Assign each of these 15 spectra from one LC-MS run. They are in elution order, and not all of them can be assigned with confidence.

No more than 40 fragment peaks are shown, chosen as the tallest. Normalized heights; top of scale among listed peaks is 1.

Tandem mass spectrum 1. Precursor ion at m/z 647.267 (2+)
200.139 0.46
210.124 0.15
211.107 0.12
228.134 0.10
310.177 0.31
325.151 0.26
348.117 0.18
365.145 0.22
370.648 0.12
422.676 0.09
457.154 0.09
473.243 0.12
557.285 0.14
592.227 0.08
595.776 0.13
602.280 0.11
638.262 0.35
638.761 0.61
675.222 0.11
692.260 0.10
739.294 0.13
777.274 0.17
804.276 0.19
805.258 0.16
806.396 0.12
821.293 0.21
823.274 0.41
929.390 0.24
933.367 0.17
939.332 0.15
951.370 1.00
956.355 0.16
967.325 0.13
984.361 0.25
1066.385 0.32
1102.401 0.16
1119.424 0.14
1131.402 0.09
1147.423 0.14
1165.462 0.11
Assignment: QVDPDDEYYK, carrying a sodium ion in place of a proton (+21.982 Da) at an undetermined site
Conf.: 90%
Fragment annotation:
* 200.139 = a2
* 210.124 = b2-18
* 211.107 = b2-17
* 228.134 = b2
* 310.177 = y2
* 325.151 = b3-18
* 473.243 = y3
* 602.280 = y4
* 638.262 = parent-18^2
* 638.761 = parent-17^2
* 675.222 = b6-17
* 692.260 = b6
* 739.294 = y5
* 804.276 = b7-17
* 821.293 = b7
* 933.367 = y7-18
* 951.370 = y7
* 967.325 = b8-17
* 984.361 = b8
* 1066.385 = y8
* 1119.424 = a9
* 1147.423 = b9
* 1165.462 = y9

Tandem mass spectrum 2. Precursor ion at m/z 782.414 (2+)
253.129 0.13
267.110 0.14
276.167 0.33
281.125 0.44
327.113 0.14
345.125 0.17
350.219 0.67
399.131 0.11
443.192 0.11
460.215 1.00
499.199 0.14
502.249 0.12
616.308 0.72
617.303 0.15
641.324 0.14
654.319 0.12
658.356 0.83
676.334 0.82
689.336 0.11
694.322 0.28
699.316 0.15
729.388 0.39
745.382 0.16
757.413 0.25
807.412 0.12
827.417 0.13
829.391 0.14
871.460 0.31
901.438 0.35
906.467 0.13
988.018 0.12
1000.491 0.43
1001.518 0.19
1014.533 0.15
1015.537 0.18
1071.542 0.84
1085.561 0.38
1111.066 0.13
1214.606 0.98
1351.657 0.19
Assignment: LVHE[Methyl]AENVPVGETR
Conf.: 60%
Other candidates: LVHEAE[Methyl]NVPVGETR, probability 30%
The doubt is over which residue is modified.
Fragment annotation for the leading candidate:
* 253.129 = HE[Methyl]-28 internal
* 276.167 = y2
* 281.125 = HE[Methyl] internal
* 350.219 = b3
* 641.324 = y6-17
* 658.356 = y6
* 676.334 = y12^2
* 757.413 = y7
* 807.412 = b7
* 871.460 = y8
* 906.467 = b8
* 1000.491 = y9
* 1071.542 = y10
* 1085.561 = b10-17
* 1214.606 = y11
* 1351.657 = y12

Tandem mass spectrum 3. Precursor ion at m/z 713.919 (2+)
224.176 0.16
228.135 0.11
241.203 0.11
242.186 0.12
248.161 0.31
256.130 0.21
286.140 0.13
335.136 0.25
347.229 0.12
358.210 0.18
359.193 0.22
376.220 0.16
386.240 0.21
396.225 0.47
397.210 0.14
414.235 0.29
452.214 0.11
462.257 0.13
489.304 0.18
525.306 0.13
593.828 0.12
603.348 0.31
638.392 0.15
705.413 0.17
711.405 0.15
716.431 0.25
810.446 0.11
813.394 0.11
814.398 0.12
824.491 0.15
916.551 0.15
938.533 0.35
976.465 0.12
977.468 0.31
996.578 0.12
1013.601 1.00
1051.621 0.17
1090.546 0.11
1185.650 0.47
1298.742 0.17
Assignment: KLD[Carbamidomethyl]PSLLNIQTK
Conf.: 90%
Fragment annotation:
* 224.176 = b2-18
* 228.135 = LN internal
* 242.186 = b2
* 248.161 = y2
* 286.140 = LD[Carbamidomethyl] internal
* 358.210 = y3-18
* 359.193 = y3-17
* 376.220 = y3
* 386.240 = a3
* 396.225 = b3-18
* 397.210 = b3-17
* 414.235 = b3
* 489.304 = y4
* 525.306 = PSLLN internal
* 603.348 = y5
* 638.392 = PSLLNI internal
* 711.405 = b6
* 716.431 = y6
* 824.491 = b7
* 916.551 = y8
* 938.533 = b8
* 996.578 = y9-17
* 1013.601 = y9
* 1051.621 = b9
* 1185.650 = y10
* 1298.742 = y11

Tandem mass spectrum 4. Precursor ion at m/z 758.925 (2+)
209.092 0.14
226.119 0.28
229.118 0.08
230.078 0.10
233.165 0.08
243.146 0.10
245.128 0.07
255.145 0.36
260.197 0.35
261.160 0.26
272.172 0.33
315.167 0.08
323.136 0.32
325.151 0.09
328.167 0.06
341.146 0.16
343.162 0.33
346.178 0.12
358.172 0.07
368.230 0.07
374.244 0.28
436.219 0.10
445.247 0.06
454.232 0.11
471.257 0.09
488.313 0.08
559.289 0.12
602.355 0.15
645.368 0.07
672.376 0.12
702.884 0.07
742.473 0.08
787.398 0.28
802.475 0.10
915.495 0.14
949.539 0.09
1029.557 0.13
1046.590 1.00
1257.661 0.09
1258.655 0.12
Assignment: LN[Deamidated]NKPFTVNIDIK
Conf.: 70%
Other candidates: LNN[Deamidated]KPFTVNIDIK, probability 25%
The doubt is over which residue is modified.
Fragment annotation for the leading candidate:
* 229.118 = b2
* 230.078 = N[Deamidated]N internal
* 243.146 = NK internal
* 245.128 = PF internal
* 260.197 = y2
* 315.167 = a3
* 325.151 = b3-18
* 328.167 = PFT-18 internal
* 343.162 = b3
* 346.178 = PFT internal
* 358.172 = N[Deamidated]NK internal
* 445.247 = PFTV internal
* 454.232 = b4-17
* 471.257 = b4
* 488.313 = y4
* 559.289 = PFTVN internal
* 602.355 = y5
* 672.376 = PFTVNI internal
* 802.475 = y7
* 915.495 = b8
* 949.539 = y8
* 1046.590 = y9
* 1257.661 = b11
* 1258.655 = b11 M+1

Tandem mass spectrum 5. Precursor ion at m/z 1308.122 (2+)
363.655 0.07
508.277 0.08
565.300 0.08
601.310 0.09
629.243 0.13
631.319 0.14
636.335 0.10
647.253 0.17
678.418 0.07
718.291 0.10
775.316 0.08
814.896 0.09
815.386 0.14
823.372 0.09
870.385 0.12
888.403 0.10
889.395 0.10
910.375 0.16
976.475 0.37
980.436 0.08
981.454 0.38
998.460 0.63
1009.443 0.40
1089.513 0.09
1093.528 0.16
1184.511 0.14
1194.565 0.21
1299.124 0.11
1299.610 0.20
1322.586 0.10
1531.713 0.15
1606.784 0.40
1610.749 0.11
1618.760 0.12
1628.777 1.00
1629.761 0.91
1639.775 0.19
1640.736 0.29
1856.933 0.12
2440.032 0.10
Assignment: LDSDSEIAGVPPLHADGPGEAGPYTK with a sodium ion in place of a proton (+21.982 Da) (unlocalised)
Conf.: 40%
Other candidates: none of these, probability 60%
Fragment annotation:
* 508.277 = y4
* 565.300 = y5
* 629.243 = b6-18
* 636.335 = y6
* 647.253 = b6
* 814.896 = y16^2
* 870.385 = b9-18
* 888.403 = b9
* 976.475 = y10
* 981.454 = b20-18^2
* 1184.511 = y12
* 1299.124 = parent-18^2
* 1299.610 = parent-17^2
* 1531.713 = y15
* 1610.749 = y16-18
* 1628.777 = y16
* 1639.775 = b16

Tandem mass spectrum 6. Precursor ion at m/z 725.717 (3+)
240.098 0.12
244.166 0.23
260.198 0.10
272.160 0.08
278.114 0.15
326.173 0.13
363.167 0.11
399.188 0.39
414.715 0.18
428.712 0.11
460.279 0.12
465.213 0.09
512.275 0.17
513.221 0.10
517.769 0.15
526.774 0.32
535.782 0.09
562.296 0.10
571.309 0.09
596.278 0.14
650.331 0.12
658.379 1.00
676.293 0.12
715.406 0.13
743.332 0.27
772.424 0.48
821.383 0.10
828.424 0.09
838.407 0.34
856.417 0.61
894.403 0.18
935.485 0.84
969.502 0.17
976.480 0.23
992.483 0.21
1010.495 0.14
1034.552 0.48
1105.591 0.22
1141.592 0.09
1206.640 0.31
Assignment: EQGK[Carbamidomethyl]NELITAVYNPTAEIK
Conf.: 60%
Other candidates: none of these, probability 40%
Fragment annotation:
* 240.098 = b2-18
* 260.198 = y2
* 272.160 = y5-18^2
* 278.114 = YN internal
* 363.167 = b6-18^2
* 399.188 = PTAE internal
* 428.712 = b7^2
* 460.279 = y4
* 512.275 = PTAEI internal
* 526.774 = b9-18^2
* 535.782 = b9^2
* 562.296 = b10-18^2
* 596.278 = b5-18
* 658.379 = y6
* 743.332 = b6
* 772.424 = y7
* 828.424 = a7
* 838.407 = b7-18
* 856.417 = b7
* 935.485 = y8
* 969.502 = b8
* 1034.552 = y9
* 1105.591 = y10
* 1141.592 = b10
* 1206.640 = y11

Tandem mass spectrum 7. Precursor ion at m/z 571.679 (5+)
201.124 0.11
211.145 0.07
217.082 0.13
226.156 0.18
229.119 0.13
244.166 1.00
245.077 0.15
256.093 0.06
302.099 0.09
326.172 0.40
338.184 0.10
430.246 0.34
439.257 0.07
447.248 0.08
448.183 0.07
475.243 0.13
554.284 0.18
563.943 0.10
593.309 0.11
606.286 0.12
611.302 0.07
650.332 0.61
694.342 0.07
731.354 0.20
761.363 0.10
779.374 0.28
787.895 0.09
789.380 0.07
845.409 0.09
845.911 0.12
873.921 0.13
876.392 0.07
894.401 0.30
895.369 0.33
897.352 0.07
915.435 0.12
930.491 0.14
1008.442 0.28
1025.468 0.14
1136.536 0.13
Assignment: no peptide assigned

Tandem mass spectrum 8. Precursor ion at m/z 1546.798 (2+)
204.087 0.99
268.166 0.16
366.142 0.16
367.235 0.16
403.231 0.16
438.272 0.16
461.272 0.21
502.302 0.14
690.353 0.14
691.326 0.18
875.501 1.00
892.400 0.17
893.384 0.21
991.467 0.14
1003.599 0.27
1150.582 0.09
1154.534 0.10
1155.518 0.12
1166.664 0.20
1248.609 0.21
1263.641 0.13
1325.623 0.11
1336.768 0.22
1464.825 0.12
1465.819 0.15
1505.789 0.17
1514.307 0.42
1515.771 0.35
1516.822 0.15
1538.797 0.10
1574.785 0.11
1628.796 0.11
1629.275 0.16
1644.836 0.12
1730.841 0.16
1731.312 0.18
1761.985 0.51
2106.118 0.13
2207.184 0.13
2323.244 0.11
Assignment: APVVAANM[Oxidation]DTTNEPSLQGLYKPYIVVER at M+1
Conf.: 90%
Fragment annotation:
* 268.166 = b3
* 367.235 = b4
* 403.231 = y3
* 438.272 = b5
* 502.302 = y4
* 875.501 = y7
* 1003.599 = y8
* 1166.664 = y9
* 1336.768 = y11
* 1464.825 = y12
* 1465.819 = y12 M+1
* 1514.307 = parent-64^2
* 1761.985 = y15
* 2106.118 = y18
* 2207.184 = y19

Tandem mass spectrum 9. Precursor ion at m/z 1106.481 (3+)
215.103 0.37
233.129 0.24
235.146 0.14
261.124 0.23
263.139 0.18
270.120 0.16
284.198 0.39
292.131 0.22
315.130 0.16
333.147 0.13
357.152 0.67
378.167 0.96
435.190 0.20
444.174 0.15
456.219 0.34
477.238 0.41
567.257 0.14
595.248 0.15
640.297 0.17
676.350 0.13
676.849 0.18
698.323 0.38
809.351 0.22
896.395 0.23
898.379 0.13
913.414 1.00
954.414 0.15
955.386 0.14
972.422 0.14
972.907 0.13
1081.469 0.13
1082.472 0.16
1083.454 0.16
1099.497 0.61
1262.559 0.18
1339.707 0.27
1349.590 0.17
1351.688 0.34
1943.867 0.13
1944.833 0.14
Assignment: no reliable match

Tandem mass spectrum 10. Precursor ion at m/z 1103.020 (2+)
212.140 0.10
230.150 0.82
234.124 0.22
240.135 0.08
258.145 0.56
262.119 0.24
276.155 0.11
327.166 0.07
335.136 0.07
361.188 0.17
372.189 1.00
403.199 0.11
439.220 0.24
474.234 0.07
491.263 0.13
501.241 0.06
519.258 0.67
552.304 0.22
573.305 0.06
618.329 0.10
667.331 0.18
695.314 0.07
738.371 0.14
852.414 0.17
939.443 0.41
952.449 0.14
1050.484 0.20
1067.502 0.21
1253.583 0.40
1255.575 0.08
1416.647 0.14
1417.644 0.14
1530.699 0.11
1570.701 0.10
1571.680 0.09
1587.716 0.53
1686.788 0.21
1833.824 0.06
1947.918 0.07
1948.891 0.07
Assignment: [Carbamidomethyl]-SINFVGNYWQSNADLYEK
Conf.: 70%
Other candidates: none of these, probability 30%
Fragment annotation:
* 230.150 = a2
* 234.124 = NF-28 internal
* 240.135 = b2-18
* 258.145 = b2
* 262.119 = NF internal
* 276.155 = y2
* 335.136 = GNY internal
* 361.188 = NFV internal
* 372.189 = b3
* 439.220 = y3
* 491.263 = a4
* 519.258 = b4
* 552.304 = y4
* 618.329 = b5
* 667.331 = y5
* 738.371 = y6
* 852.414 = y7
* 939.443 = y8
* 952.449 = b8
* 1050.484 = y9-17
* 1067.502 = y9
* 1253.583 = y10
* 1416.647 = y11
* 1417.644 = y11 M+1
* 1530.699 = y12
* 1570.701 = y13-17
* 1587.716 = y13
* 1686.788 = y14

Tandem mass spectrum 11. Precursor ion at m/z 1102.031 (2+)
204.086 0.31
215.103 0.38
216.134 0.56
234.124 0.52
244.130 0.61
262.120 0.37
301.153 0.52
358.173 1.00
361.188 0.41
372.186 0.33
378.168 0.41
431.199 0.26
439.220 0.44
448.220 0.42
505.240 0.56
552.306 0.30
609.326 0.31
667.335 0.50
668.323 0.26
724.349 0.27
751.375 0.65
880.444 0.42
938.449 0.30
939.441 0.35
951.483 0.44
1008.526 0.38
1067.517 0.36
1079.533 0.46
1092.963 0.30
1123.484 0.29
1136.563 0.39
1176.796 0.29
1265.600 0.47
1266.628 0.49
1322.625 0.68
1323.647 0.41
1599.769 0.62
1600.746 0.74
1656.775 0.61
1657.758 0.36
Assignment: [Carbamidomethyl]-SVNFVGNYWQANVDLYEK
Conf.: 60%
Other candidates: none of these, probability 40%
Fragment annotation:
* 216.134 = a2
* 244.130 = b2
* 358.173 = b3
* 361.188 = VNF internal
* 439.220 = y3
* 505.240 = b4
* 552.306 = y4
* 667.335 = y5
* 880.444 = y7
* 938.449 = b8
* 951.483 = y8
* 1079.533 = y9
* 1265.600 = y10
* 1599.769 = y13

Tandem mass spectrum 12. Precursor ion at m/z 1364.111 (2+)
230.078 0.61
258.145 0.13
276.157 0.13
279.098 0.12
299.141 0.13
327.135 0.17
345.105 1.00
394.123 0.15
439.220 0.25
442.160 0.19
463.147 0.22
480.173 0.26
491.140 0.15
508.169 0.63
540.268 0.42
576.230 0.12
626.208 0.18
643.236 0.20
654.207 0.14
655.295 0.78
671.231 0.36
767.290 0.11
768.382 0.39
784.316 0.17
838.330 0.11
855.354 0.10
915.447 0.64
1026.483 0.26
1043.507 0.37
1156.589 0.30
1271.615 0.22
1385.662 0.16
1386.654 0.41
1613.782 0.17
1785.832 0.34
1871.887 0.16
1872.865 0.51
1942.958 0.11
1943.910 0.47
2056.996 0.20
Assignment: NDDYYLASGDNIN[Deamidated]DIQFIDTYEK
Conf.: 50%
Other candidates: NDDYYLASGDN[Deamidated]INDIQFIDTYEK, probability 45%
The doubt is over which residue is modified.
Fragment annotation for the leading candidate:
* 230.078 = b2
* 258.145 = y2-18
* 276.157 = y2
* 279.098 = DY internal
* 299.141 = YY-28 internal
* 327.135 = YY internal
* 345.105 = b3
* 394.123 = DDY internal
* 439.220 = y3
* 442.160 = DYY internal
* 480.173 = a4
* 491.140 = b4-17
* 508.169 = b4
* 540.268 = y4
* 643.236 = a5
* 654.207 = b5-17
* 655.295 = y5
* 671.231 = b5
* 767.290 = b6-17
* 768.382 = y6
* 784.316 = b6
* 838.330 = b7-17
* 855.354 = b7
* 915.447 = y7
* 1026.483 = y8-17
* 1043.507 = y8
* 1156.589 = y9
* 1271.615 = y10
* 1386.654 = y11
* 1613.782 = y13
* 1785.832 = y15
* 1872.865 = y16
* 1943.910 = y17
* 2056.996 = y18

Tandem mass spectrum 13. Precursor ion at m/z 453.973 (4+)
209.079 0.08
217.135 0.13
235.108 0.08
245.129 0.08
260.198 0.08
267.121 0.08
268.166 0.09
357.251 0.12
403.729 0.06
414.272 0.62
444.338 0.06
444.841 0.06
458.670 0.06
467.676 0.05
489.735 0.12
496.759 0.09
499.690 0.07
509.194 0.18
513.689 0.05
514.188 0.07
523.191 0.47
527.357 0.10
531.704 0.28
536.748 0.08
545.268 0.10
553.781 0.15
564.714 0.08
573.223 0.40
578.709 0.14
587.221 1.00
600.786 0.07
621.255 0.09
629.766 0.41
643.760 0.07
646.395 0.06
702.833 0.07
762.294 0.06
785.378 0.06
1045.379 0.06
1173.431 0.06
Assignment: FPFWENGEQLIGPLK with a calcium ion in place of two protons (+37.947 Da); the site is not settled
Conf.: 90%
Fragment annotation:
* 217.135 = a2
* 245.129 = b2
* 260.198 = y2
* 268.166 = IGP internal
* 357.251 = y3
* 414.272 = y4
* 496.759 = y9^2
* 527.357 = y5
* 545.268 = y10-17^2
* 553.781 = y10^2
* 702.833 = y12-17^2
* 1045.379 = b8
* 1173.431 = b9

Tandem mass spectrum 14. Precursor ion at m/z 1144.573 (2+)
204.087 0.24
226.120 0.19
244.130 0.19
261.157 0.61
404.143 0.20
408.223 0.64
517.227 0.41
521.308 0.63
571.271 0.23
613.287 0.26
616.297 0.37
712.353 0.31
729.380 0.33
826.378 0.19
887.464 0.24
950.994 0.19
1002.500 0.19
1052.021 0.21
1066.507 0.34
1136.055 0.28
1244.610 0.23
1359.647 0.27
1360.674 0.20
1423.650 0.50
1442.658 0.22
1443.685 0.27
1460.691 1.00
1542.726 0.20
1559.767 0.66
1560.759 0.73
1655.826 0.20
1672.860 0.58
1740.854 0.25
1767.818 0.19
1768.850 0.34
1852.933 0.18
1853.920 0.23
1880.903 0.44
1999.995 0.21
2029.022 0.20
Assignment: VSSDNLLVTDEIDSASVLFNK with a sodium ion in place of a proton (+21.982 Da); the site is not settled
Conf.: 90%
Fragment annotation:
* 244.130 = y2-17
* 261.157 = y2
* 404.143 = SSDN internal
* 408.223 = y3
* 521.308 = y4
* 616.297 = b6
* 712.353 = b7-17
* 729.380 = b7
* 1002.500 = y9
* 1136.055 = parent-17^2
* 1244.610 = y11
* 1359.647 = y12
* 1423.650 = b13
* 1442.658 = y13-18
* 1443.685 = y13-17
* 1460.691 = y13
* 1542.726 = y14-17
* 1559.767 = y14
* 1560.759 = y14 M+1
* 1655.826 = y15-17
* 1672.860 = y15
* 1767.818 = b17
* 1880.903 = b18

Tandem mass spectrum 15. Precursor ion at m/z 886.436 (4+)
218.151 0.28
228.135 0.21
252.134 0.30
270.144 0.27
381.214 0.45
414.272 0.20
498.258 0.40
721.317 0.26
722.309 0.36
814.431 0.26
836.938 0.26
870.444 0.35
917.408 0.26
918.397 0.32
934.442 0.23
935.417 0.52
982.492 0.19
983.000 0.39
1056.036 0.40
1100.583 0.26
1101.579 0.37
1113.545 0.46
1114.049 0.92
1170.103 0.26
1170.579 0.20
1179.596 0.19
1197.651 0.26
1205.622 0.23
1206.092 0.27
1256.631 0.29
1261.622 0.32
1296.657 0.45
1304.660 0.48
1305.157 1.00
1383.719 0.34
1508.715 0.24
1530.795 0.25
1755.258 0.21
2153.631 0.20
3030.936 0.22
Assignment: NSYENLN[Deamidated]VPTALDFYQTSLRDPAFYQLYAK
Conf.: 45%
Other candidates: NSYEN[Deamidated]LNVPTALDFYQTSLRDPAFYQLYAK, probability 10%; N[Deamidated]SYENLNVPTALDFYQTSLRDPAFYQLYAK, probability 10%; none of these, probability 35%
The doubt is over which residue is modified.
Fragment annotation for the leading candidate:
* 218.151 = y2
* 252.134 = PTA-18 internal
* 270.144 = PTA internal
* 381.214 = y3
* 498.258 = PTALD internal
* 721.317 = b6
* 836.938 = y14^2
* 917.408 = b8-18
* 918.397 = b8-17
* 935.417 = b8
* 982.492 = y16^2
* 983.000 = y16^2 M+1
* 1056.036 = y17^2
* 1100.583 = y9
* 1113.545 = y18^2
* 1114.049 = y18^2 M+1
* 1170.103 = y19^2
* 1205.622 = y20^2
* 1304.660 = y22^2
* 1305.157 = y22^2 M+1

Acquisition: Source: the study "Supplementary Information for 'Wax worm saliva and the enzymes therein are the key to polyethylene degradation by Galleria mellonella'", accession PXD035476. The sample under study is from Galleria mellonella. The study asks whether wax worm (Galleria mellonella larva) saliva and its enzymes oxidize and depolymerize polyethylene. Saliva proteins were profiled by shotgun proteomics, and fractions from size exclusion and ion exchange chromatography were analysed to narrow down candidate oxidases. Recorded for this sample: material: saliva; time: larva; medium: beeswax. The digest was prepared with trypsin. Source instrument: Q Exactive HF.